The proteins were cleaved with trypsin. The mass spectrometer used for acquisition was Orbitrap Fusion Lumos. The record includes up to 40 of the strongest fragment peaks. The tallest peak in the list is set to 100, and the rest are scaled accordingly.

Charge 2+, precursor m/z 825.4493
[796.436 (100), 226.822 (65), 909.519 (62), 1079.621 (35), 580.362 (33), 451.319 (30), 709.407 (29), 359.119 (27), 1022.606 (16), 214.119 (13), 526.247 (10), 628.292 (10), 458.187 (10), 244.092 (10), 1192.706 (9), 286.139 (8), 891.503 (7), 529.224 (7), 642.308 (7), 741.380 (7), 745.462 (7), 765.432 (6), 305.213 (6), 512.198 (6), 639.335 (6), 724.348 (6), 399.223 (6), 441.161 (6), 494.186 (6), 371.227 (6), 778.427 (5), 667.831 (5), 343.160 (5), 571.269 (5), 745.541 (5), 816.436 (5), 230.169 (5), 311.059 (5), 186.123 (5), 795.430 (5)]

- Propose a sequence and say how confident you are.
  VNEDLGLLSEEK[TMTpro] (prob. 0.99)

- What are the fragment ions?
  y4 = 796.436 | y5 = 909.519 | y7 = 1079.621 | y2 = 580.362 | y1 = 451.319 | y3 = 709.407 | internal NED = 359.119 | y6 = 1022.606 | b2 = 214.119 | b6 = 628.292 | b4 = 458.187 | internal NE = 244.092 | y8 = 1192.706 | internal DLG = 286.139 | y5-H2O = 891.503 | b7 = 741.380 | cleaved tag = 305.213 | b7-NH3 = 724.348 | internal DLGL = 399.223 | b4-NH3 = 441.161 | internal GLLS = 371.227 | y4-H2O = 778.427 | b3 = 343.160 | b5 = 571.269 | p-H2O++ = 816.436 | a2 = 186.123

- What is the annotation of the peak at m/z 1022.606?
  The peak at m/z 1022.606 is the ion y6, which here means the last 6 residues (LLSEEK), charge 1+.

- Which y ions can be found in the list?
  y1, y2, y3, y4, y5, y6, y7 and y8.

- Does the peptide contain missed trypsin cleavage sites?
  No missed cleavages.

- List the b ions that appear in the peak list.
  b2, b3, b4, b5, b6 and b7.